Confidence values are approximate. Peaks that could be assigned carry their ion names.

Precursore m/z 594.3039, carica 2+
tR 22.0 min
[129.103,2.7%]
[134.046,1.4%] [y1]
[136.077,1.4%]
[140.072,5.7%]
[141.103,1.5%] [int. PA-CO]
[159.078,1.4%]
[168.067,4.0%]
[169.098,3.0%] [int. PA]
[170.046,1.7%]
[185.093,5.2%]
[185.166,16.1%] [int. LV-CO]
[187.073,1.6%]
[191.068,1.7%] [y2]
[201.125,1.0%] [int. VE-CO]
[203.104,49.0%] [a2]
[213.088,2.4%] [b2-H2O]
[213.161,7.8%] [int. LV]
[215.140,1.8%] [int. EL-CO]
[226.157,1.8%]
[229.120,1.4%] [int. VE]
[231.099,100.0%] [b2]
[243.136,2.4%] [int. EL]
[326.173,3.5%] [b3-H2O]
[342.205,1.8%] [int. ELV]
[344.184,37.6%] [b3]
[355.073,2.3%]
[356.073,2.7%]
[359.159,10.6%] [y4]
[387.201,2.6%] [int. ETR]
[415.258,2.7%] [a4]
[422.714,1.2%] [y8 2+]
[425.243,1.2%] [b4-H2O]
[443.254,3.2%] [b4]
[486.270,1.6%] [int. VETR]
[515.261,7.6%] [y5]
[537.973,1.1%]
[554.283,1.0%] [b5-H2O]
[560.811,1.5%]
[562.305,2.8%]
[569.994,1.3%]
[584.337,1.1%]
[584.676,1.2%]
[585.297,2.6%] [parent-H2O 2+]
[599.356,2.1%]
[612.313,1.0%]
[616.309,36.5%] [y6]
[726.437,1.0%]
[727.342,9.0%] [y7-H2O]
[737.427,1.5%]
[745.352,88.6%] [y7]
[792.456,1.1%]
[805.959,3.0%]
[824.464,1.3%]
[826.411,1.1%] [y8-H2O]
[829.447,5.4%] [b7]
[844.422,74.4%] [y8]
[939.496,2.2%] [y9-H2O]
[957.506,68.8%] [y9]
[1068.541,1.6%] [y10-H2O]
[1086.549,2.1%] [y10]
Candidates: {"TELVETRPAGD": 0.99}
Chemical formula: C49H82N14O20; Precursor error: +8.6 ppm; Intensity explained: 92%; Backbone bonds with an ion: 9 of 10; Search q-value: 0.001; Order taken from the database: P8-A9

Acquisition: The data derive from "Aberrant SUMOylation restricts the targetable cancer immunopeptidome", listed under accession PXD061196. Material from Homo sapiens was analysed. Cells lysed in 1% CHAPS; HLA-A/B/C complexes immunopurified with W6/32 antibody, peptides eluted with 1% TFA, C18 desalted; nano-LC-MS/MS data-dependent acquisition on Orbitrap, unspecific Byonic search with netMHCpan binding assignment. Recorded for this sample: strain: Karpas-1106P; material: cells (cell line); health: primary mediastinal large B-cell lymphoma; extract: HLA class-I bound peptides (W6/32 immunopurification). The spectra come from peptides that were not subjected to protease digestion. Fragment spectra were generated by HCD and measured on Q Exactive.